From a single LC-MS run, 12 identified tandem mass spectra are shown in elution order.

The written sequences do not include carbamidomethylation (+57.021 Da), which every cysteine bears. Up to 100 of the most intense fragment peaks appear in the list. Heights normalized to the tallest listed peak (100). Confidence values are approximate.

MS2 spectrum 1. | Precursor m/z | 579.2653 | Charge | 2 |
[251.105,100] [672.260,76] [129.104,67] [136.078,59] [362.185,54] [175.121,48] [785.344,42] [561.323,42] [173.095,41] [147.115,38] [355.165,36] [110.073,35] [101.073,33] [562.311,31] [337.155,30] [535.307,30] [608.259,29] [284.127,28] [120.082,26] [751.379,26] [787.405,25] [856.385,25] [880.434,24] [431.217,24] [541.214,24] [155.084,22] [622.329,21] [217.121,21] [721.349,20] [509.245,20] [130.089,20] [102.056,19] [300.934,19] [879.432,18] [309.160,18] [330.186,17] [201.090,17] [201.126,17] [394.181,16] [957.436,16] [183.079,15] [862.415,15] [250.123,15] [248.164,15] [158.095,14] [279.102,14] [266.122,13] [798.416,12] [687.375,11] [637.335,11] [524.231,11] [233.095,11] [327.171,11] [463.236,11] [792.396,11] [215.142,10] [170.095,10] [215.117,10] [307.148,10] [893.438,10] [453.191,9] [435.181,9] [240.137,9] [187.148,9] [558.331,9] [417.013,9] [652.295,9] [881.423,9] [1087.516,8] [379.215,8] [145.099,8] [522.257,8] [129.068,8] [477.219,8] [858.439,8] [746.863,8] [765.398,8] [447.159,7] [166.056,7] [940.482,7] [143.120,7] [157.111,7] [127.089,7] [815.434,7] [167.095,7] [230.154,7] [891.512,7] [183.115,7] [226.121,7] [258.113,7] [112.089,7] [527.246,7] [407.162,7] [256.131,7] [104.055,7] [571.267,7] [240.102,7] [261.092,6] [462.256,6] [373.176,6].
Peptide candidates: {"EATAIMM[Oxidation]SCK": "highly likely, 85%", "something else": "less likely, 15%"}
Share of listed intensity explained: 31%
Ion assignments: 147.115 y1, 307.148 y2, 394.181 y3, 541.214 y4, 672.260 y5, 785.344 y6, 856.385 y7, 957.436 y8, 201.090 b2, 373.176 b4, 129.104 y1-H2O, 130.089 y1-NH3, 477.219 y4-CH4SO, 608.259 y5-CH4SO, 721.349 y6-CH4SO, 893.438 y8-CH4SO, 183.079 b2-H2O, 284.127 b3-H2O, 355.165 b4-H2O, 102.056 a1, 173.095 a2, 104.055 immonium M

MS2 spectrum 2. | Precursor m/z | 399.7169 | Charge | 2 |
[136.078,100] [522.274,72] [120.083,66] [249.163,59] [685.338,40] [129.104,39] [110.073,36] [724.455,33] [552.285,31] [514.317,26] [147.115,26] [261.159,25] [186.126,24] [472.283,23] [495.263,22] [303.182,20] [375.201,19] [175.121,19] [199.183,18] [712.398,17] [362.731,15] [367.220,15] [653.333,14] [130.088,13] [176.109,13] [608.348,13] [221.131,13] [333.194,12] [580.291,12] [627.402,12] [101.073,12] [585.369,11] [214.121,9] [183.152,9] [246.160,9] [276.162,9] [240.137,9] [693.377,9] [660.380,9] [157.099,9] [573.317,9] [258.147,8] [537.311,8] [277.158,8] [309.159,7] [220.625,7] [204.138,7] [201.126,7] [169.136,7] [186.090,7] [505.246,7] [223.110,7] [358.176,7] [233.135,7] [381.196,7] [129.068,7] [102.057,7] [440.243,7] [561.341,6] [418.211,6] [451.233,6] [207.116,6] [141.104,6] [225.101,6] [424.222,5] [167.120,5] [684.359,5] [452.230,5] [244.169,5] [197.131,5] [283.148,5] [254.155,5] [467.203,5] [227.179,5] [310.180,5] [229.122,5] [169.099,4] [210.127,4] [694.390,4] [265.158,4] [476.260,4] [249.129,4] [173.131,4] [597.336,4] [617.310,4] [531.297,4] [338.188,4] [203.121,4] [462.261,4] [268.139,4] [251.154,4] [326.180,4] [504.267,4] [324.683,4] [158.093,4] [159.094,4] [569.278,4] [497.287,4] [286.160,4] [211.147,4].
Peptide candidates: {"LYFNGGK": "almost certain, 99%"}
Share of listed intensity explained: 41%
Ion assignments: 147.115 y1, 204.138 y2, 261.159 y3, 375.201 y4, 522.274 y5, 685.338 y6, 277.158 b2, 129.104 y1-H2O, 130.088 y1-NH3, 186.126 y2-H2O, 358.176 y4-NH3, 505.246 y5-NH3, 249.163 a2, 120.083 immonium F, 136.078 immonium Y

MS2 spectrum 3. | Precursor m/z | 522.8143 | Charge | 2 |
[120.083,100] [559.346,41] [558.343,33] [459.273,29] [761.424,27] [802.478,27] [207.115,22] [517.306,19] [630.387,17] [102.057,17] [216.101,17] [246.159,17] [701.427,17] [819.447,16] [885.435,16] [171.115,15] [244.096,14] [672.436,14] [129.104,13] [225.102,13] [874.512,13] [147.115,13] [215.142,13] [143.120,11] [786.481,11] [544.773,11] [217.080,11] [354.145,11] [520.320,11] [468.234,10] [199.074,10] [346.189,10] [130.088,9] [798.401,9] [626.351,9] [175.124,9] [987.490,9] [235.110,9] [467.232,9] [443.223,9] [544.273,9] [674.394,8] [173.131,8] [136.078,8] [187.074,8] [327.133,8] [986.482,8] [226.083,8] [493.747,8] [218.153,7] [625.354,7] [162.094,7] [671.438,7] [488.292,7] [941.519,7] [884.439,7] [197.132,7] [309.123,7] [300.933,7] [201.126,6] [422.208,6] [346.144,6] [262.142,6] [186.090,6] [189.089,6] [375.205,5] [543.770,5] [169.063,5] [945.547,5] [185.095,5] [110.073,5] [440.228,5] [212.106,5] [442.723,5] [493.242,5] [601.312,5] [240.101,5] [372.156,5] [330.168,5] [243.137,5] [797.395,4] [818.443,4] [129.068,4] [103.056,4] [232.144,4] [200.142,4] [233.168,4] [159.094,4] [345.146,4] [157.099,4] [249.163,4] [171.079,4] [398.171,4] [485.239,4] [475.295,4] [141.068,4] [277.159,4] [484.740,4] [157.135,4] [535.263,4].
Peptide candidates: {"VAISAQLNTK": "highly likely, 90%"}
Share of listed intensity explained: 12%
Protein match: Bifunctional ligase/repressor BirA (birA, A0AAW9K0D8)
Ion assignments: 147.115 y1, 475.295 y4, 674.394 y6, 761.424 y7, 874.512 y8, 945.547 y9, 171.115 b2, 129.104 y1-H2O, 130.088 y1-NH3, 143.120 a2
Probably mixed in: NETALGLEAK, charge 2, m/z 523.28; its peaks: 218.153 y2, 244.096 b2, 345.146 b3, 517.306 y5, 630.387 y6, 701.427 y7, 802.478 y8

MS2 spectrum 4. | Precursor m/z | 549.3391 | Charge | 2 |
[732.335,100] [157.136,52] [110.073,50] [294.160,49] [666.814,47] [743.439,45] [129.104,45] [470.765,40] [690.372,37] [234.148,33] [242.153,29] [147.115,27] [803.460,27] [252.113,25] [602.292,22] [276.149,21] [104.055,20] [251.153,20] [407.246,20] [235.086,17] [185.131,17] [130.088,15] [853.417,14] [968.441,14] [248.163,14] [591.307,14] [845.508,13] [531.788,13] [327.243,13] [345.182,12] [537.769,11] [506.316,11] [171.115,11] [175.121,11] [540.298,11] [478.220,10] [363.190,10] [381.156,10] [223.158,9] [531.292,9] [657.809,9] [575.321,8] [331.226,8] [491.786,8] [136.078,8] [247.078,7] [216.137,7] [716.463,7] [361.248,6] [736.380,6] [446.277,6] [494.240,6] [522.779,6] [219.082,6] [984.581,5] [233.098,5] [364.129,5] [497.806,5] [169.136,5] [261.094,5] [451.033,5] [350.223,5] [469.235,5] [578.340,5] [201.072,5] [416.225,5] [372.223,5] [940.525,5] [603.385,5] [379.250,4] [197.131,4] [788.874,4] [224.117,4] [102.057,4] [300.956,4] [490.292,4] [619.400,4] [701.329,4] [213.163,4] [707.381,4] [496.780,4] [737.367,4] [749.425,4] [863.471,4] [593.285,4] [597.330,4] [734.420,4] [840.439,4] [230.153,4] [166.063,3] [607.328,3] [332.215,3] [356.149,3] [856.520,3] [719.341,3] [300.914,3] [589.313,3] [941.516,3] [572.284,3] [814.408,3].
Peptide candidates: {"LGAIPEELKK": "highly likely, 90%"}
Share of listed intensity explained: 15%
Protein match: P-type Ca(2+) transporter (RAK27_13130, A0AAW9K151)
Ion assignments: 147.115 y1, 743.439 y6, 372.223 y6++, 856.520 y7, 984.581 y9, 171.115 b2, 242.153 b3, 129.104 y1-H2O, 130.088 y1-NH3, 102.057 immonium E
Probably mixed in: GVHLVIDESK, charge 2, m/z 548.81; its peaks: 234.148 y2, 294.160 b3, 363.190 y3, 407.246 b4, 478.220 y4, 506.316 b5, 591.307 y5, 619.400 b6, 690.372 y6, 803.460 y7, 863.471 b8, 940.525 y8

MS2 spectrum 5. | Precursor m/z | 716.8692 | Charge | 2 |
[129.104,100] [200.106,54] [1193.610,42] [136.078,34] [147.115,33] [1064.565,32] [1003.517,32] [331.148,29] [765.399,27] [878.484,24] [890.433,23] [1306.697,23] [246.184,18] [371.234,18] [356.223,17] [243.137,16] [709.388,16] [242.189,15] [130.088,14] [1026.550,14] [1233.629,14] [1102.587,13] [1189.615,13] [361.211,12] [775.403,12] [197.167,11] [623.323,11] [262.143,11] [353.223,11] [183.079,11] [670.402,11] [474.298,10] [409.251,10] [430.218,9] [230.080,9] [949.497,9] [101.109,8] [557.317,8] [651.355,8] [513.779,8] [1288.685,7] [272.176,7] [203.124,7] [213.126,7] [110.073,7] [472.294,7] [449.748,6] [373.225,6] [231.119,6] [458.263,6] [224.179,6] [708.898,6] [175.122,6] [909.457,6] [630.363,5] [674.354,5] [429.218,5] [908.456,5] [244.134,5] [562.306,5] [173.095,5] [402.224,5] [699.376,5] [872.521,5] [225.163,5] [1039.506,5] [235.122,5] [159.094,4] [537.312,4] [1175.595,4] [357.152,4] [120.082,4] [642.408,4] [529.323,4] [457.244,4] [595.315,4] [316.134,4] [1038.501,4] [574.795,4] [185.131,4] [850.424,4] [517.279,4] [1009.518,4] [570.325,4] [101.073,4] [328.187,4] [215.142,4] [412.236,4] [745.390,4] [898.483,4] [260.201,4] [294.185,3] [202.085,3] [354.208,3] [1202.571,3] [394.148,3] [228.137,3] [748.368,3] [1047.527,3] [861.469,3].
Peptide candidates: {"AQMVIDTSDVTPR": "almost certain, 99%"}
Share of listed intensity explained: 22%
Protein match: RNase adapter RapZ (rapZ, A0AAW9JZ18)
Ion assignments: 175.122 y1, 272.176 y2, 373.225 y3, 472.294 y4, 674.354 y6, 775.403 y7, 890.433 y8, 1003.517 y9, 1102.587 y10, 1233.629 y11, 200.106 b2, 331.148 b3, 430.218 b4, 183.079 b2-NH3, 402.224 a4, 101.073 immonium Q

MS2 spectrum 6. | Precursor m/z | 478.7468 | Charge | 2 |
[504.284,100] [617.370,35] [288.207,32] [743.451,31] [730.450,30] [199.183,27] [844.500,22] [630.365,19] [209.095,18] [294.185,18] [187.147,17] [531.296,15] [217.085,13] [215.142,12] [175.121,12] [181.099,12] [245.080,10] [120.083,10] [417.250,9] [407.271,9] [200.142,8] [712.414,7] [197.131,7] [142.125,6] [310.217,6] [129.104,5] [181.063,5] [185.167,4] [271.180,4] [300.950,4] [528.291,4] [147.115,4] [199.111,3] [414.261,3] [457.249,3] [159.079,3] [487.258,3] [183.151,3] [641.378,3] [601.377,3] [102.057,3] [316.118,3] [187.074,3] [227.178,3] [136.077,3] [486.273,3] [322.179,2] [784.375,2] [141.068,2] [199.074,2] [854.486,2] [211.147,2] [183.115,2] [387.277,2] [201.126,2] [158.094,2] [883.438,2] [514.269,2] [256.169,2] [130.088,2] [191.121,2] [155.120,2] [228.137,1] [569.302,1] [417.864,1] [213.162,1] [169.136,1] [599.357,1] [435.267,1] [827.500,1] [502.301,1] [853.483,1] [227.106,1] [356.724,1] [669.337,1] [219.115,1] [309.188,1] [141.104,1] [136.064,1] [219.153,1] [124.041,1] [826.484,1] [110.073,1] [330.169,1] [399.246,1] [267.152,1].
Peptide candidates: {"DEALAYFK": "highly likely, 90%"}
Share of listed intensity explained: 14%
Protein match: Tagatose 1,6-diphosphate aldolase (lacD, A0AAW9JLI2)
Ion assignments: 147.115 y1, 294.185 y2, 457.249 y3, 528.291 y4, 641.378 y5, 712.414 y6, 245.080 b2, 316.118 b3, 129.104 y1-H2O, 130.088 y1-NH3, 217.085 a2, 102.057 immonium E, 120.083 immonium F, 136.077 immonium Y

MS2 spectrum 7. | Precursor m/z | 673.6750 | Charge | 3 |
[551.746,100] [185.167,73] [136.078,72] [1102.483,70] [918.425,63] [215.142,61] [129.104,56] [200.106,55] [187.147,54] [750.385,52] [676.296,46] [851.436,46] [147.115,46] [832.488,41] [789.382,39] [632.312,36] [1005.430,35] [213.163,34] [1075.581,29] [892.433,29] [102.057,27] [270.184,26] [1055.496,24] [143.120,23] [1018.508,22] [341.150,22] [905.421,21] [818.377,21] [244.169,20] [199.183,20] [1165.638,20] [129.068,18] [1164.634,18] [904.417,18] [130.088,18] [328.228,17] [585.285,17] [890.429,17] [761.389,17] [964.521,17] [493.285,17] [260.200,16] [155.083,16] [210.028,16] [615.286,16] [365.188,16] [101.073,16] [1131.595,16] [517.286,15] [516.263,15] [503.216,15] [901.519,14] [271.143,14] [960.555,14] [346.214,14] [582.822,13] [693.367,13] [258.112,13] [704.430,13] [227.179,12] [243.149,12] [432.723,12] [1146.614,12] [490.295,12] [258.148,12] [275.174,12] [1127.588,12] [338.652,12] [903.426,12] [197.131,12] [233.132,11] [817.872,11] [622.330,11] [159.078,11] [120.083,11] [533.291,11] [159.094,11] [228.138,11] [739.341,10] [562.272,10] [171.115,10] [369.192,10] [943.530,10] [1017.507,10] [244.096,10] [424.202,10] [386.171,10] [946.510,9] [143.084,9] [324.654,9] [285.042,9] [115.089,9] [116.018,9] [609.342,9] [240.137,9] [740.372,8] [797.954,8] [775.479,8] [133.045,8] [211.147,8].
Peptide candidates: {"KYPENPYYLTGAEFAQK": "almost certain, 99%"}
Share of listed intensity explained: 29%
Protein match: Phosphatidylglycerol--prolipoprotein diacylglyceryl transferase (lgt, A0AAW9JT89)
Ion assignments: 147.115 y1, 275.174 y2, 346.214 y3, 493.285 y4, 622.330 y5, 693.367 y6, 750.385 y7, 851.436 y8, 964.521 y9, 1127.588 y10, 632.312 b5, 365.188 b6++, 892.433 b7, 1055.496 b8, 129.104 y1-H2O, 130.088 y1-NH3, 258.148 y2-NH3, 946.510 y9-H2O, 615.286 b5-NH3, 258.112 int. GAE, 341.150 int. PEN, 101.073 immonium Q, 102.057 immonium E, 120.083 immonium F, 136.078 immonium Y

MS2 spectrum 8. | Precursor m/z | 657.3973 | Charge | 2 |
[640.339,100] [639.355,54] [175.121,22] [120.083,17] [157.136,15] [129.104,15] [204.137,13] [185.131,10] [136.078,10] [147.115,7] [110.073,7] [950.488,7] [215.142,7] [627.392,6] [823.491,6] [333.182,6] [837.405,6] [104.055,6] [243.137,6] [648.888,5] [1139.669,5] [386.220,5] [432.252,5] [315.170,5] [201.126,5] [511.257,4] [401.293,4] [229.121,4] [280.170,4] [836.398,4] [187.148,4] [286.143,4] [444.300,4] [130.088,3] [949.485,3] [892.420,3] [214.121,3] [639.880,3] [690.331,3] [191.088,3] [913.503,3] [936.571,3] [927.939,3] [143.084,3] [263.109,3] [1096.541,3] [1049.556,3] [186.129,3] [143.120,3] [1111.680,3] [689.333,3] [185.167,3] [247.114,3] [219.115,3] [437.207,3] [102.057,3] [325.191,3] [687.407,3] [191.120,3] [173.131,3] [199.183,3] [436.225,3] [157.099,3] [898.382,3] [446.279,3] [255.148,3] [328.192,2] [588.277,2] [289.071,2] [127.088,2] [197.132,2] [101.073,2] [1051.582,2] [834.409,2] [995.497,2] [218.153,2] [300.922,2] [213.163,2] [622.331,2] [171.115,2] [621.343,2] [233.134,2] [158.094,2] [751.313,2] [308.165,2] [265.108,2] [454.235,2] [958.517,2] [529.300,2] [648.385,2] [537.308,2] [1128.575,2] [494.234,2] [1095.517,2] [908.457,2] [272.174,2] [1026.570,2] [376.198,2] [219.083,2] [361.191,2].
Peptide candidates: {"GVGFLGRPELLR": "almost certain, 99%"}
Share of listed intensity explained: 21%
Protein match: Glycoside hydrolase family 38 C-terminal domain-containing protein (RAK27_00150, A0AAW9JTP4)
Ion assignments: 175.121 y1, 401.293 y3, 627.392 y5, 157.099 b2, 214.121 b3, 361.191 b4, 687.407 b7, 913.503 b9, 1026.570 b10, 1139.669 b11, 158.094 y1-NH3, 823.491 y7-NH3, 936.571 y8-NH3, 129.104 a2, 186.129 a3, 1111.680 a11, 648.385 parent-H2O++, 648.888 parent-NH3++, 102.057 immonium E, 120.083 immonium F

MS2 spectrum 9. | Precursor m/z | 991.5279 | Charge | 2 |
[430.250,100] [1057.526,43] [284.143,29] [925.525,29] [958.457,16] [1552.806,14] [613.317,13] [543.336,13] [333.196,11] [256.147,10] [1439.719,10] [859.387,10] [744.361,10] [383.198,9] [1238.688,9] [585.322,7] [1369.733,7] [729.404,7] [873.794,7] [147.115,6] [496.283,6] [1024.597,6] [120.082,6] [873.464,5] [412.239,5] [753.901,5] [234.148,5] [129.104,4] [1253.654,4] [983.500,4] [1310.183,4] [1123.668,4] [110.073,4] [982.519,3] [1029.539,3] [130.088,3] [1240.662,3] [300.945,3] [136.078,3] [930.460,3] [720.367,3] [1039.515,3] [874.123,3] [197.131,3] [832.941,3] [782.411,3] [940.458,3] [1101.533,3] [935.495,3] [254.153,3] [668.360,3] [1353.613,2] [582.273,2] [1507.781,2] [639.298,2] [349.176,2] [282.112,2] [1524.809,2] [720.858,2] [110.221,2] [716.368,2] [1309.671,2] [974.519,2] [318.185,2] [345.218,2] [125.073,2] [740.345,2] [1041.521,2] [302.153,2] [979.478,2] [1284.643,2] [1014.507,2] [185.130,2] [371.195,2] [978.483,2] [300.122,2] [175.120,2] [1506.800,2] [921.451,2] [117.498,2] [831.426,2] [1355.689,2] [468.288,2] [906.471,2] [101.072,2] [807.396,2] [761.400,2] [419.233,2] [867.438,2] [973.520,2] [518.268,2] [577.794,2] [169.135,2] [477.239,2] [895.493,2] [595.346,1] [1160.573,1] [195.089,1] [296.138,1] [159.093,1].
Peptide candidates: {"LGFTGHMDVVPVGEIPWK": "almost certain, 99%"}
Share of listed intensity explained: 78%
Ion assignments: 147.115 y1, 333.196 y2, 430.250 y3, 543.336 y4, 729.404 y6, 925.525 y8, 1024.597 y9, 1123.668 y10, 1238.688 y11, 1369.733 y12, 1506.800 y13, 753.901 y13++, 782.411 y14++, 832.941 y15++, 906.471 y16++, 318.185 b3, 419.233 b4, 613.317 b6, 744.361 b7, 859.387 b8, 958.457 b9, 1057.526 b10, 577.794 b11++, 1253.654 b12, 1439.719 b14, 720.367 b14++, 1552.806 b15, 129.104 y1-H2O, 130.088 y1-NH3, 412.239 y3-H2O, 1039.515 b10-H2O, 585.322 a6, 716.368 a7, 930.460 a9, 1524.809 a15, 982.519 parent-H2O++, 169.135 int. VP-CO, 195.089 int. GH, 197.131 int. VP, 254.153 int. PVG, 256.147 int. PW-CO, 284.143 int. PW, 296.138 int. TGH, 383.198 int. PVGE, 496.283 int. PVGEI, 110.073 immonium H, 120.082 immonium F, 159.093 immonium W

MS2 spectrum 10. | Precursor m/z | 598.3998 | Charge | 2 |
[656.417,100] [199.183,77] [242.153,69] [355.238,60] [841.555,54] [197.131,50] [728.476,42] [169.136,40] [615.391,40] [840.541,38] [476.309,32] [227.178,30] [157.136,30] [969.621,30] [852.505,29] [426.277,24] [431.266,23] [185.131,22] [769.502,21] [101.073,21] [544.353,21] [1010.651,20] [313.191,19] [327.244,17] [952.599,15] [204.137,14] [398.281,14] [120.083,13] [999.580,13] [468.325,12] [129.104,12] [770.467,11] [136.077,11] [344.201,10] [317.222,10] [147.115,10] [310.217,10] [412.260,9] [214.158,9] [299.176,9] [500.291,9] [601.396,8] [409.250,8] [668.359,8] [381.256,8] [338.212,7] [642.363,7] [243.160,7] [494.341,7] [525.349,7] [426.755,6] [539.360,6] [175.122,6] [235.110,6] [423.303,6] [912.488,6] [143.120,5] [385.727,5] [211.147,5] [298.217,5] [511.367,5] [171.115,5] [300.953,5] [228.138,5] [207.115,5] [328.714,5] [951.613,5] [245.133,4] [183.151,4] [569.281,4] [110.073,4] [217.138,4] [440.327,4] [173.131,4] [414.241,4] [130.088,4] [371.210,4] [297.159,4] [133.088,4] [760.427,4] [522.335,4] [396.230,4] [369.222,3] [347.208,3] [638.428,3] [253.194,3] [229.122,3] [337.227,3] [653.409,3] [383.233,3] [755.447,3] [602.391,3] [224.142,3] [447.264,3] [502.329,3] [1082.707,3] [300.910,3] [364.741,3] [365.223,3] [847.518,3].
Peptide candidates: {"IIQLLAINIGK": "almost certain, 99%"}
Share of listed intensity explained: 41%
Protein match: Response regulator transcription factor (RAK27_01985, A0AAW9JXL6)
Ion assignments: 147.115 y1, 204.137 y2, 317.222 y3, 431.266 y4, 544.353 y5, 615.391 y6, 728.476 y7, 364.741 y7++, 841.555 y8, 969.621 y9, 1082.707 y10, 227.178 b2, 355.238 b3, 468.325 b4, 129.104 y1-H2O, 130.088 y1-NH3, 414.241 y4-NH3, 952.599 y9-NH3, 337.227 b3-H2O, 338.212 b3-NH3, 199.183 a2, 327.244 a3, 440.327 a4, 298.217 int. LLA, 299.176 int. AIN, 412.260 int. LAIN, 426.277 int. QLLA, 101.073 immonium Q

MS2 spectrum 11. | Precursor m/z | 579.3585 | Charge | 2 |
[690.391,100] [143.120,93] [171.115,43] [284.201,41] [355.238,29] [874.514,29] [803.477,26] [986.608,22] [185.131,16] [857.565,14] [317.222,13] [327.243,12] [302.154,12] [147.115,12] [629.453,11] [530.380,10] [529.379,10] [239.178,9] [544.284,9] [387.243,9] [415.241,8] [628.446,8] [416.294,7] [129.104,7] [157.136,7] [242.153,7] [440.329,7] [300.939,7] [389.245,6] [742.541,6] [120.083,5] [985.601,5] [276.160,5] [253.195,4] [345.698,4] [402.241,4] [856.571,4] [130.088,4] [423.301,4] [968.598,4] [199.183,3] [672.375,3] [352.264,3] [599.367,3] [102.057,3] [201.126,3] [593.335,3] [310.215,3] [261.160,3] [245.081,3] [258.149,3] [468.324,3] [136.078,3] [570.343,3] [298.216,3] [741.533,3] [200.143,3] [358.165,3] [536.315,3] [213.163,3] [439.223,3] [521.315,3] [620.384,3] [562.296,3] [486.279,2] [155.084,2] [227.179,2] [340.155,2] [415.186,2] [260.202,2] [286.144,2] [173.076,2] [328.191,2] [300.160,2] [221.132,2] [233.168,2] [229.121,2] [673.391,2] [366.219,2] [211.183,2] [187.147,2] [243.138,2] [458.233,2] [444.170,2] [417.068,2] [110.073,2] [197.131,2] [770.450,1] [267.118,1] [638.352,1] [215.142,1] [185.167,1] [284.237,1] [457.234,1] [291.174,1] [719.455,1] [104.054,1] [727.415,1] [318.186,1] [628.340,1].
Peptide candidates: {"GLLALPGFIEK": "almost certain, 99%"}
Share of listed intensity explained: 67%
Protein match: Amidohydrolase (RAK27_04165, A0AAW9JYR7)
Ion assignments: 147.115 y1, 276.160 y2, 389.245 y3, 536.315 y4, 593.335 y5, 690.391 y6, 345.698 y6++, 803.477 y7, 402.241 y7++, 874.514 y8, 171.115 b2, 284.201 b3, 355.238 b4, 468.324 b5, 129.104 y1-H2O, 130.088 y1-NH3, 258.149 y2-H2O, 672.375 y6-H2O, 143.120 a2, 327.243 a4, 440.329 a5, 155.084 int. PG, 157.136 int. LA-CO, 185.131 int. LA, 199.183 int. LL-CO, 215.142 int. IE-CO, 227.179 int. LL, 243.138 int. IE, 298.216 int. LLA, 302.154 int. PGF, 318.186 int. GFI, 415.241 int. LPGF, 544.284 int. PGFIE, 102.057 immonium E, 120.083 immonium F
Probably mixed in: GIEDLVLVGIK, charge 2, m/z 578.36; its peaks: 260.202 y2, 300.160 b3, 317.222 y3, 415.186 b4, 416.294 y4, 529.379 y5, 628.446 y6, 741.533 y7, 985.601 y9

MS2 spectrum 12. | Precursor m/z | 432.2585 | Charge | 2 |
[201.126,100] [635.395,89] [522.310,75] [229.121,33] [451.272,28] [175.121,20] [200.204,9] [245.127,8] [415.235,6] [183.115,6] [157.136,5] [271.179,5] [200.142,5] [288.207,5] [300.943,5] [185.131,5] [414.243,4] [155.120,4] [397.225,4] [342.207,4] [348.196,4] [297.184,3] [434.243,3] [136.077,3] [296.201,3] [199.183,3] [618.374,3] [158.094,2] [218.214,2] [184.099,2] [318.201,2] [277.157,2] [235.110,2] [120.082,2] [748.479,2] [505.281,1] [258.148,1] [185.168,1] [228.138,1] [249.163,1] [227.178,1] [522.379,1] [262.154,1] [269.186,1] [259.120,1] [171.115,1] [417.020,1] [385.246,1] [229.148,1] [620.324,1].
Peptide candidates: {"DILAYLR": "almost certain, 99%"}
Share of listed intensity explained: 84%
Protein match: ATP-dependent DNA helicase (pcrA, A0AAW9K382)
Ion assignments: 175.121 y1, 288.207 y2, 451.272 y3, 522.310 y4, 635.395 y5, 318.201 y5++, 748.479 y6, 229.121 b2, 342.207 b3, 158.094 y1-NH3, 271.179 y2-NH3, 434.243 y3-NH3, 505.281 y4-NH3, 618.374 y5-NH3, 201.126 a2, 157.136 int. LA-CO, 185.131 int. LA, 199.183 int. IL-CO, 227.178 int. IL, 235.110 int. AY, 249.163 int. YL-CO, 277.157 int. YL, 348.196 int. LAY, 136.077 immonium Y

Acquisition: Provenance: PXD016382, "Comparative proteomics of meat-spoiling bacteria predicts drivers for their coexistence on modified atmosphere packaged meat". Sample conditions: material: bacterial cells; medium: meat simulation medium; time: exponential growth phase. Enzyme: trypsin. Peptides were fragmented with HCD and the spectra were recorded on Q Exactive HF-X.